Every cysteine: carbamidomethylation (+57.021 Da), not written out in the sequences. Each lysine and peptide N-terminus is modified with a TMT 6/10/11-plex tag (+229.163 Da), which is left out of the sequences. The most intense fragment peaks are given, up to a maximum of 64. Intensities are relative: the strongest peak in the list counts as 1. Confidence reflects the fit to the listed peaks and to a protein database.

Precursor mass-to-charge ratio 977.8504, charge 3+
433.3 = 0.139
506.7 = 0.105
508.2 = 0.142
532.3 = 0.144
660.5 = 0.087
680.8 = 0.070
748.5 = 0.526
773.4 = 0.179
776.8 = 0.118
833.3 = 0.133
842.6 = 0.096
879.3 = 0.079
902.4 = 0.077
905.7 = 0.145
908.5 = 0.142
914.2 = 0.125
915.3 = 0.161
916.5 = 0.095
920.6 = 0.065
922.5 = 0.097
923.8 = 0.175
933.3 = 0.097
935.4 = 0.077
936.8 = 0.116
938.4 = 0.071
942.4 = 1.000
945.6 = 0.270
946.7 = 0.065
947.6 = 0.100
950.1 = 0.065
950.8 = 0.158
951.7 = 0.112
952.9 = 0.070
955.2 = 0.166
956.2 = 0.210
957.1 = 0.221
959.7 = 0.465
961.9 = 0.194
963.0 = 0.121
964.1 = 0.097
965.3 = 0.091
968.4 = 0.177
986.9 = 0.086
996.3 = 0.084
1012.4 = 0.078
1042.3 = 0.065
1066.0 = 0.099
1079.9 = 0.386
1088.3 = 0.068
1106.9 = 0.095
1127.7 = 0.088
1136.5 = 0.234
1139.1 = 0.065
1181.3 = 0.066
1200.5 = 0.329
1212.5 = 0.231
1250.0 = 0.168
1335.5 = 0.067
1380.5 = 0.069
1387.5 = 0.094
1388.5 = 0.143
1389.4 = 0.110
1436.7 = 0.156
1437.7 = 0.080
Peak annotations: y2 at 433.3, y3 at 532.3, y4 at 660.5, y5 at 773.4, y6 at 902.4, y7 at 959.7, y11 at 1436.7, y12(2+) at 776.8, y17(2+) at 1139.1, y18(2+) at 1212.5, b2 at 508.2, b4(2+) at 506.7, b9(2+) at 748.5, b11(2+) at 842.6, b12(2+) at 922.5, b13(2+) at 986.9, b15(2+) at 1079.9, b16(2+) at 1136.5, b17(2+) at 1200.5, b18(2+) at 1250.0, b16-18(2+) at 1127.7, y11+i at 1437.7
Potential peptides: {"YDFKPASIDTSCEGELQVGK": "99%"}
Precursor error: -0.4 ppm
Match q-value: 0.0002
Protein match: ELL-associated factor 1 (EAF1, Q96JC9)
Protein positions: 35-54

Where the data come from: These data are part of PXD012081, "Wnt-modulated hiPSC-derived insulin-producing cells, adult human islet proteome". Sample from Homo sapiens. Sample details: run type: fraction series; material: hiPSC-derived pancreatic endocrine cells and adult pancreatic islets (mixed in TMT pool); extract: basic pH reversed-phase peptide fraction. Enzyme used for proteolysis: trypsin. Instrument and fragmentation method: Orbitrap Fusion, CID. The fragment scans are low resolution (about ±0.5 m/z).